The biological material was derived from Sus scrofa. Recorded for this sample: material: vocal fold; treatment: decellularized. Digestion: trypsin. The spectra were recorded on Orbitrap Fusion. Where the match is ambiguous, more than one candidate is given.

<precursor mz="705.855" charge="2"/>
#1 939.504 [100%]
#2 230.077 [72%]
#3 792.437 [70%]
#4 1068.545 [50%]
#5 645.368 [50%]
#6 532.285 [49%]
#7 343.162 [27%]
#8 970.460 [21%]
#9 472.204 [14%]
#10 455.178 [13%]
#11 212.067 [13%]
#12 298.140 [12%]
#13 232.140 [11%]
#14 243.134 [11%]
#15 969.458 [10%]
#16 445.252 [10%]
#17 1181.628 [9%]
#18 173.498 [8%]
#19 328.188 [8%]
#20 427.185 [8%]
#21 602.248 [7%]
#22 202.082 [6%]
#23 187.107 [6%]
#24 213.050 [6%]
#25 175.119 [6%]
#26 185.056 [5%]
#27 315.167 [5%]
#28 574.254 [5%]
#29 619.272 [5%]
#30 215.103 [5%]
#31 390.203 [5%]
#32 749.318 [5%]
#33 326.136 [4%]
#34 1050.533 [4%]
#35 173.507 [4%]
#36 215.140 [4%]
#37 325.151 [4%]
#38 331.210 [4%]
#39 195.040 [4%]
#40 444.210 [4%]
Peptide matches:
#1 DNLEFFLSNVGR	very strong, 99%
Calculated mass: 1409.6939 Da
Bond coverage: 10 of 11
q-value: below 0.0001
Measured neutral mass: 1409.695 Da
Order not fixed by the main ion series: D1-N2
Peaks accounted for:
- 175.12: y1+
- 202.08: a2+
- 212.07: b2-H2O+
- 213.05: b2-NH3+
- 215.14: internal LE-CO
- 230.08: b2+
- 232.14: y2+
- 243.13: internal LE
- 315.17: a3+
- 325.15: b3-H2O+
- 326.14: b3-NH3+
- 331.21: y3+
- 343.16: b3+
- 390.20: internal LEF
- 444.21: a4+
- 445.25: y4+
- 455.18: b4-NH3+
- 472.20: b4+
- 532.29: y5+
- 602.25: b5-NH3+
- 619.27: b5+
- 645.37: y6+
- 749.32: b6-NH3+
- 792.44: y7+
- 939.50: y8+
- 1050.53: y9-H2O+
- 1068.55: y9+
- 1181.63: y10+